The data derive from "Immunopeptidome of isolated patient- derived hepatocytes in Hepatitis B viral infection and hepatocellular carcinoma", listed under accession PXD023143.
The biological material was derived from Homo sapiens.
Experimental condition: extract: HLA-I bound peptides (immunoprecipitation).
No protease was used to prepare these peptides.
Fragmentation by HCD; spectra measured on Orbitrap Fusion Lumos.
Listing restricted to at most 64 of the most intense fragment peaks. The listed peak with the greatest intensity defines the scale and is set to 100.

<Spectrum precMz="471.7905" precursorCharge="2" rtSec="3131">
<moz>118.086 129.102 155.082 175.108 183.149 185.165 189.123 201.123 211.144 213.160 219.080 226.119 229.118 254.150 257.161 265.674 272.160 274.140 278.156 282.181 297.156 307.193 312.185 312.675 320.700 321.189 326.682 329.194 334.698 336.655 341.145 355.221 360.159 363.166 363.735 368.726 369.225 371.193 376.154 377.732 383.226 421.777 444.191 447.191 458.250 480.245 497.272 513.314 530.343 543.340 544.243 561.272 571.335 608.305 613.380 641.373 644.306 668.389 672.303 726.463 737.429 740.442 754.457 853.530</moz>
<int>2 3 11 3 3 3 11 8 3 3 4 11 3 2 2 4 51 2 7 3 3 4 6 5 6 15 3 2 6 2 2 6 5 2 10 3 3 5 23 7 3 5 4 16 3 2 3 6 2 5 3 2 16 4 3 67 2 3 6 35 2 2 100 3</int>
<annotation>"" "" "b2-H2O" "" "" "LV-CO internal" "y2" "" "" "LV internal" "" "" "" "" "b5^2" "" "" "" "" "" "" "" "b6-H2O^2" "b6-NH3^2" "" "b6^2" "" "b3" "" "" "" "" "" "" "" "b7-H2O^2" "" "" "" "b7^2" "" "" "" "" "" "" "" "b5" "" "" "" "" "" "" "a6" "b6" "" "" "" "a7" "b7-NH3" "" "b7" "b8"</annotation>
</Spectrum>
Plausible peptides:
1. TARIAQLVA (prob. 0.98)
Theoretical neutral mass: 941.5658 Da
Bonds covered: 5 of 8
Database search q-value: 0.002
Source protein: Tudor domain-containing protein 7 (TDRD7, Q8NHU6)
Protein positions: 80-88
Precursor neutral mass: 941.566 Da
Order not fixed by the main ion series: T1-R3, I4-A5
Probably co-isolated: LPRGFPPSA [z=2] - 211.144 b2, 274.140 y3, 371.193 y4, 571.335 b5, 668.389 b6